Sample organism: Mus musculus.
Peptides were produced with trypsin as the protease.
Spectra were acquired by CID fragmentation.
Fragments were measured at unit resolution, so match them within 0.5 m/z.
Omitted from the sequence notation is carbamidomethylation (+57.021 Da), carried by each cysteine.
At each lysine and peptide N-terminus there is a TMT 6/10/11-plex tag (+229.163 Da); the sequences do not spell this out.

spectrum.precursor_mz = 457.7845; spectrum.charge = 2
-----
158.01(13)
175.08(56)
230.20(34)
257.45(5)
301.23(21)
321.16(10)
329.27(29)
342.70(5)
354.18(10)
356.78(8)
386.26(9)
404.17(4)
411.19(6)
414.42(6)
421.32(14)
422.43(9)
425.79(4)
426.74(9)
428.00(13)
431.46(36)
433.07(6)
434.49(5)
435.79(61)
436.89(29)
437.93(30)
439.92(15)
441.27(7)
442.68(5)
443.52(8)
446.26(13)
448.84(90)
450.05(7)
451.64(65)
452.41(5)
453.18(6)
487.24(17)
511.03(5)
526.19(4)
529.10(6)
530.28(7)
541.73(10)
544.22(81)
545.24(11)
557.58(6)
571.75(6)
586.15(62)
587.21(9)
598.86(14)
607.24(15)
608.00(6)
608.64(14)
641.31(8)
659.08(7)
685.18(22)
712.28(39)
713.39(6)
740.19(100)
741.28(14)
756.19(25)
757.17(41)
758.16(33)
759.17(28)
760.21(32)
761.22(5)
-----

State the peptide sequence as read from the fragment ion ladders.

Precursor: m/z 457.7845; charge: 2+; neutral mass: 913.554 Da.

With water plus a proton (19.018) as the starting point, the y ladder from the C-terminus reads:
y1 175.08: +156.06 = R
y? 428.00: +252.92 = a gap (could be P + R, in either order)
y? 529.10: +101.10 = T
y? 586.15: +57.05 = G
End of the y ladder to MH+: 328.41 = V with the terminal +229.16

b ions read from the N-terminal end; the starting point is a proton (1.007):
b1 329.27: +328.26 = V with the terminal +229.16
b2 386.26: +56.99 = G
b3 487.24: +100.98 = T
b4 544.22: +56.98 = G
b5 641.31: +97.09 = P
b6 740.19: +98.88 = V
Step from the final b ion to the whole peptide (MH+ - H2O): 156.36 = R

The matching peptide is VGTGPVR; 913.555 Da is its calculated mass.

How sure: 0.98
Fragment matches: {"175.08": "y1", "428.00": "y4", "529.10": "y5", "586.15": "y6", "329.27": "b1", "386.26": "b2", "487.24": "b3", "544.22": "b4", "641.31": "b5", "740.19": "b6", "158.01": "y1-NH3", "354.18": "y3-NH3", "411.19": "y4-NH3", "526.19": "b4-H2O", "301.23": "a1", "448.84": "prec-H2O²⁺", "545.24": "b4 iso1", "587.21": "y6 iso1", "741.28": "b6 iso1"}